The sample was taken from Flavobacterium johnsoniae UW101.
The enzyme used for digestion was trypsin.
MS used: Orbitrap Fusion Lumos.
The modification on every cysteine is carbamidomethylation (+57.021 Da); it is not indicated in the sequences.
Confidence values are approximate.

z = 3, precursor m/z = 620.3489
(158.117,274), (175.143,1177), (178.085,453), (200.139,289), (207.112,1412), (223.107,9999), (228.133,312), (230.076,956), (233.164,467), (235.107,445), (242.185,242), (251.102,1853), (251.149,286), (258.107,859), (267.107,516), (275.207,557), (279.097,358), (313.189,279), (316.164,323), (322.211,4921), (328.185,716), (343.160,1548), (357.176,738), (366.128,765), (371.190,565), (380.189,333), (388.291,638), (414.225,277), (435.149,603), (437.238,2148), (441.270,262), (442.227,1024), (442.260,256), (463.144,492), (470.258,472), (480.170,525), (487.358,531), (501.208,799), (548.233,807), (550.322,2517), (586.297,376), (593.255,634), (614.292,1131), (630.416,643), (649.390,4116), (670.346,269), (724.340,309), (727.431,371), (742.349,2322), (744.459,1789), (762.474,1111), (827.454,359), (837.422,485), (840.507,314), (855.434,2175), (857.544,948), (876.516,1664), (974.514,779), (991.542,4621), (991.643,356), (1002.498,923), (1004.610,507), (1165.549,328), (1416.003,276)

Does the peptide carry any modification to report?
Yes, the following: methylation on E11.

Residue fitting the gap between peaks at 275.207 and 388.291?
Taking the difference yields 113.084, in agreement with leucine or isoleucine (L/I), residue mass 113.084.

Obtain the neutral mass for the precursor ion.
From (m/z − 1.00728) × 3 we get 1858.025 Da.

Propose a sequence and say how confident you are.
SFEHLQLFLNE[Methyl]VLKK
Reliability: 90%
Other possibilities: -

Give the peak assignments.
a2 207.112
b2 235.107
y2 275.207
internal-NE[Methyl]V 357.176
internal-LNE[Methyl] 371.190
internal-EHL 380.189
y3 388.291
internal-LNE[Methyl]V 470.258
y4 487.358
b4 501.208
a5 586.297
b5 614.292
y5 630.416
b6-18 724.340
y6-17 727.431
b6 742.349
y6 744.459
b7-18 837.422
b7 855.434
y7 857.544
b8 1002.498
y8 1004.610

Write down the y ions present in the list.
y2, y3, y4, y5, y6, y7 and y8.

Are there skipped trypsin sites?
1, after K14.

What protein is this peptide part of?
Dienelactone hydrolase (Fjoh_4659, A5FAV7), residues 243 to 257.

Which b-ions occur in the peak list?
b2, b4, b5, b6, b7 and b8.